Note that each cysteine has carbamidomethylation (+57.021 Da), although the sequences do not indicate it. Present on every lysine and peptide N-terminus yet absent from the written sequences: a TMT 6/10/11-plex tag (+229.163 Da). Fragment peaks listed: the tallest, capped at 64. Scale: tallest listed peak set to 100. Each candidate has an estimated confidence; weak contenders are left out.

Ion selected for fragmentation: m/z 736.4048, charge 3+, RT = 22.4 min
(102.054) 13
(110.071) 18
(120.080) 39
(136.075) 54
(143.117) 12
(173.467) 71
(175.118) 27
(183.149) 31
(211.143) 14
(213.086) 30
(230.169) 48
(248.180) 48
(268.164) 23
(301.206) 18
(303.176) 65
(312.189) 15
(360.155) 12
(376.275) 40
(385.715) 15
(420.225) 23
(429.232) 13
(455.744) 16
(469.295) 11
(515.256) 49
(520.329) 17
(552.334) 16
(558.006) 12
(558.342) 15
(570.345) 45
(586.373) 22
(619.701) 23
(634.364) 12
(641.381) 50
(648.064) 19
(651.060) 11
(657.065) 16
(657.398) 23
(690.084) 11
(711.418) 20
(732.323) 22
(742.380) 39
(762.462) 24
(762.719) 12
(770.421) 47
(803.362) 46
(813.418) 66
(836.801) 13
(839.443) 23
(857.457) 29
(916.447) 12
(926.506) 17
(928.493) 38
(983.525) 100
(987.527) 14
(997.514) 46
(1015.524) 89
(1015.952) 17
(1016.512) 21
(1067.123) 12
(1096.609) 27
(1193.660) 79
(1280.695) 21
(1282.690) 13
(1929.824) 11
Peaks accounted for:
- y(1) +R, 175.12
- y(2) +Q, 303.18
- b(1) +A, 301.21
- b(3) +PA, 469.30
- b(4) +T, 570.35
- b(5) +A, 641.38
- b(6) +E, 770.42
- b(7) +S, 857.46
- b(8) +A, 928.49
- b(9) +S, 1015.52
- b(12) +PIG, 1282.69
- b(4)-H2O, 552.33
- b(7)-H2O, 839.44
- b(9)-H2O, 997.51
- a(9), 987.53
- int. PIG, 268.16
- immonium E, 102.05
- whole tag, 230.17
Suggested sequence: APATAESASPIGIANLPNQR
Certainty: confident
Other possibilities: none in contention
Mods: only the fixed ones
Formula: C92[13C]4H160N27[15N]O31
Calculated monoisotopic mass: 2206.1909 Da
Error: +0.8 ppm
Cleavages seen: 11 of 19
Protein match: Putative GTP binding protein (CTHT_0061230, G0SF92)
Location: 2-21
Residues the ladder does not order: P2-A3, P10-G12, I13-N18

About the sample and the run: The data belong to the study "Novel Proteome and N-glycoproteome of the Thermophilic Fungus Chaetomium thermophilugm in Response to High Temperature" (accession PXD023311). Sample species: Thermochaetoides thermophila. Conditions of this sample: strain: CGMCC 3.17990; material: mycelium; medium: CCM medium; time: 3 days growth; temperature: 30, 50 and 55 °C mixed in one TMT set; fraction: 18. enzyme=trypsin. Fragmentation by HCD; spectra measured on Q Exactive Plus.